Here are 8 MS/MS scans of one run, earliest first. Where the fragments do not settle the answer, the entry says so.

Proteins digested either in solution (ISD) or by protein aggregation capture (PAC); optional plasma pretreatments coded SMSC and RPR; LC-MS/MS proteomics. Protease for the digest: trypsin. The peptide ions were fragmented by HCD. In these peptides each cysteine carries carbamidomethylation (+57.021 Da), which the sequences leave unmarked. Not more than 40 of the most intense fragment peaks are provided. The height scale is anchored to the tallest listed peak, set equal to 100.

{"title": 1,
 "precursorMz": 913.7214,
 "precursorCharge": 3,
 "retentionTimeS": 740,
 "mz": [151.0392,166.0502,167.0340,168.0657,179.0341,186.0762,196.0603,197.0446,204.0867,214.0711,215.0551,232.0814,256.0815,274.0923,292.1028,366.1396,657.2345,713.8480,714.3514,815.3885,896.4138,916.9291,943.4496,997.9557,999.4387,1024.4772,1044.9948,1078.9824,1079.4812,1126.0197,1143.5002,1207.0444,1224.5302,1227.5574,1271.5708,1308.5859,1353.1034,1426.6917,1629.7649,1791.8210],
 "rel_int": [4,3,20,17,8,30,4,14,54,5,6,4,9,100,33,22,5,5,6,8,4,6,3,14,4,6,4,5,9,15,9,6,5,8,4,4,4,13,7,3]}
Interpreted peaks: none
Best candidate: unidentified

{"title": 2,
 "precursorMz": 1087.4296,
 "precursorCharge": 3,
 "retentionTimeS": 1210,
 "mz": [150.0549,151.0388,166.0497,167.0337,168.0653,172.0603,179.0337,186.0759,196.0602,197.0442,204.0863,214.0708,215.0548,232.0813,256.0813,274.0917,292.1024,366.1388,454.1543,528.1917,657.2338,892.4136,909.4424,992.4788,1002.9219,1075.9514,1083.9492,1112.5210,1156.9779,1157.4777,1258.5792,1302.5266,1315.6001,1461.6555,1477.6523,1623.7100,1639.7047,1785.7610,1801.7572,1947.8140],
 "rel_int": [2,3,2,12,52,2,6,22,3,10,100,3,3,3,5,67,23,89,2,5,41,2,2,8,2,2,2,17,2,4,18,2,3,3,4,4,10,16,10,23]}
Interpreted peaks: none
Best candidate: no confident match

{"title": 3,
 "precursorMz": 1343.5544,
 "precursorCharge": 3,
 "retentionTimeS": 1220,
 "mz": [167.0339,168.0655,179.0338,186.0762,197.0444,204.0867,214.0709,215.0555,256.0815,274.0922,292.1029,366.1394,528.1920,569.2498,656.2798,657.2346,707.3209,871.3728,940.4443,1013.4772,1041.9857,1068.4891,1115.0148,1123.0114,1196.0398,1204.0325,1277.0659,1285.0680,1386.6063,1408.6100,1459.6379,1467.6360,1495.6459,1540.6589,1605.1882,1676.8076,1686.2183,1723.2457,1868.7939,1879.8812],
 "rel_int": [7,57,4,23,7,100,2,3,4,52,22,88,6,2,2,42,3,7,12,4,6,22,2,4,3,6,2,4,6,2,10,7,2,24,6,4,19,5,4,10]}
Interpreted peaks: b5+ 569.2498, b6+ 656.2798, b8+ 871.3728, y13-NH3+ 1459.6379, ox HexNAc-2H2O 168.0655, ox HexNAc-H2O 186.0762, ox HexNAc 204.0867, ox NeuAc-H2O 274.0922, ox NeuAc 292.1029, ox HexHexNAc 366.1394, ox Hex2HexNAc 528.1920, ox HexHexNAcNeuAc 657.2346, Y1++ 940.4443, Y1+Fuc++ 1013.4772, Y2++ 1041.9857, Y2+Fuc++ 1115.0148, Y3++ 1123.0114, Y4++ 1204.0325, Y5++ 1285.0680, Y0+ 1676.8076, Y1+ 1879.8812
Best candidate: VTACHSSQPN[Glycan:HexNAc4Hex5Fuc1NeuAc2]ATLYK via the M+1 peak
Probability: 0.90
PTMs: an N-glycan of composition HexNAc4Hex5Fuc1NeuAc2 on N10 | Monoisotopic mass: 4026.6292 Da

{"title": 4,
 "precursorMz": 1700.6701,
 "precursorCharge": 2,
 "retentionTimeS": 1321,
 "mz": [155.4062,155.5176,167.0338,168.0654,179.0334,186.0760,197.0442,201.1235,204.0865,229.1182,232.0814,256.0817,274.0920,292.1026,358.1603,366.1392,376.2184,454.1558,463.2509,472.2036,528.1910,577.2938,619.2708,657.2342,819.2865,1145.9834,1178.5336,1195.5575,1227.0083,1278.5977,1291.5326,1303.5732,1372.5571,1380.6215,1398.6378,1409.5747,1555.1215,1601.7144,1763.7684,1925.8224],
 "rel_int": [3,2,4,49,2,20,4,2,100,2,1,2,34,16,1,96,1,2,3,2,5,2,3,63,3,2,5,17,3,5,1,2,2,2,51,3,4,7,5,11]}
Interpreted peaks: y3+ 376.2184, y4+ 463.2509, y5+ 577.2938, b2+ 229.1182, b3+ 358.1603, b4+ 472.2036, b5+ 619.2708, a2+ 201.1235, ox HexNAc-2H2O 168.0654, ox HexNAc-H2O 186.0760, ox HexNAc 204.0865, ox NeuAc-H2O 274.0920, ox NeuAc 292.1026, ox HexHexNAc 366.1392, ox Hex2HexNAc 528.1910, ox HexHexNAcNeuAc 657.2342, Y0+ 1195.5575, Y1+ 1398.6378, Y2+ 1601.7144, Y3+ 1763.7684, Y4+ 1925.8224
Best candidate: DIENFN[Glycan:HexNAc4Hex5NeuAc2]STQK
Probability: 0.90
PTMs: an N-glycan of composition HexNAc4Hex5NeuAc2 on N6 | Monoisotopic mass: 3399.3241 Da

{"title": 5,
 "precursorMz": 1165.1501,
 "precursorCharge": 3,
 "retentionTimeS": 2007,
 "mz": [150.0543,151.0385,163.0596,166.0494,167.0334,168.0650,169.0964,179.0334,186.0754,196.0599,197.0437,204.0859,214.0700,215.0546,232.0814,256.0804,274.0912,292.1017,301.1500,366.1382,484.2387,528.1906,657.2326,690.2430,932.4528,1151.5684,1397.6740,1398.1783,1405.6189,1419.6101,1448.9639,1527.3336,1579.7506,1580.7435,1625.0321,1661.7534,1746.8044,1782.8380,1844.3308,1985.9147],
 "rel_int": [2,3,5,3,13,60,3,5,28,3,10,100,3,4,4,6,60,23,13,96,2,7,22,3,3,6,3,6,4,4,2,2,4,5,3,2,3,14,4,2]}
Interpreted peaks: none
Best candidate: unassigned

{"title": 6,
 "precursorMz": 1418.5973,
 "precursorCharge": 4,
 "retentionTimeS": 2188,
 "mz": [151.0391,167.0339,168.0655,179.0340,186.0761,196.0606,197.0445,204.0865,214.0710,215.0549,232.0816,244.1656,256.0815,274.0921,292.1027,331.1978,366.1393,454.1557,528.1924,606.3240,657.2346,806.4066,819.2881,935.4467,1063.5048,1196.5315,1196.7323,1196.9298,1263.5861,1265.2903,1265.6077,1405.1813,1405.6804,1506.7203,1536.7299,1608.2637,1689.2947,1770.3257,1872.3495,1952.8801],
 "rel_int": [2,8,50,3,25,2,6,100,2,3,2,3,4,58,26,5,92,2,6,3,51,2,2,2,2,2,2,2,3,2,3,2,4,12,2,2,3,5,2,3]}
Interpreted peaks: y2+ 244.1656, y3+ 331.1978, y5+ 606.3240, y7+ 806.4066, y8+ 935.4467, y9+ 1063.5048, y11+ 1263.5861, y14+ 1536.7299, ox HexNAc-2H2O 168.0655, ox HexNAc-H2O 186.0761, ox HexNAc 204.0865, ox NeuAc-H2O 274.0921, ox NeuAc 292.1027, ox HexHexNAc 366.1393, ox Hex2HexNAc 528.1924, ox HexHexNAcNeuAc 657.2346, Y0++ 1405.1813, Y1++ 1506.7203, Y2++ 1608.2637, Y3++ 1689.2947, Y4++ 1770.3257, Y0++ iso1 1405.6804
Best candidate: LPTQN[Glycan:HexNAc5Hex6NeuAc3]ITFQTESSVAEQEAEFQSPK via the M+1 peak
Probability: 0.90
PTMs: an N-glycan of composition HexNAc5Hex6NeuAc3 on N5 | Monoisotopic mass: 5669.3454 Da

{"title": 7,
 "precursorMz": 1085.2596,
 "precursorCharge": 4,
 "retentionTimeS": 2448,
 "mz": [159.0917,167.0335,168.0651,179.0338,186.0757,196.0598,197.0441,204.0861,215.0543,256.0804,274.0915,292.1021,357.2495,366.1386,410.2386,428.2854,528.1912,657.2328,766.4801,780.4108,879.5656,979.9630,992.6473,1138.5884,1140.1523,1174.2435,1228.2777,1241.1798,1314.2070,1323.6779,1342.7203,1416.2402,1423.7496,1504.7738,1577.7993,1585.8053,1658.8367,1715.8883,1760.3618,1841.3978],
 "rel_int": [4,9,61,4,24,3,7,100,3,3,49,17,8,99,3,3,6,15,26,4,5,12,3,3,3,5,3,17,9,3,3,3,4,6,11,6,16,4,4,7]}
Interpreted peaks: y3+ 357.2495, y4+ 428.2854, y7+ 766.4801, y8+ 879.5656, y9+ 992.6473, ox HexNAc-2H2O 168.0651, ox HexNAc-H2O 186.0757, ox HexNAc 204.0861, ox NeuAc-H2O 274.0915, ox NeuAc 292.1021, ox HexHexNAc 366.1386, ox Hex2HexNAc 528.1912, ox HexHexNAcNeuAc 657.2328, Y1++ 1241.1798, Y1+Fuc++ 1314.2070, Y2++ 1342.7203, Y3++ 1423.7496, Y4++ 1504.7738, Y5++ 1585.8053, int. PLQA 410.2386
Best candidate: IYSN[Glycan:HexNAc4Hex5Fuc1NeuAc1]HSALESLALIPLQAPLK
Probability: 0.90
PTMs: an N-glycan of composition HexNAc4Hex5Fuc1NeuAc1 on N4 | Monoisotopic mass: 4337.0082 Da

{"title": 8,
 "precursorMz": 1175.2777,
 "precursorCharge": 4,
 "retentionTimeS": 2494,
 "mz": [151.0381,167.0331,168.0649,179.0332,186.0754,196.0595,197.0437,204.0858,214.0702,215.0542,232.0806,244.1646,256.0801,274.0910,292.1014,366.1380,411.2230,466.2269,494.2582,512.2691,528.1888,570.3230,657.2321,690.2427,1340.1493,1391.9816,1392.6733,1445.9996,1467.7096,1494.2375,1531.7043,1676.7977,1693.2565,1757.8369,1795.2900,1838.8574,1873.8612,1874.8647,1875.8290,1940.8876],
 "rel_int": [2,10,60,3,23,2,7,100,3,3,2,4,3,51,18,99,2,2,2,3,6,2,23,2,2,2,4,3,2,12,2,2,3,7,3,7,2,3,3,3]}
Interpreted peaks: none
Best candidate: no peptide assigned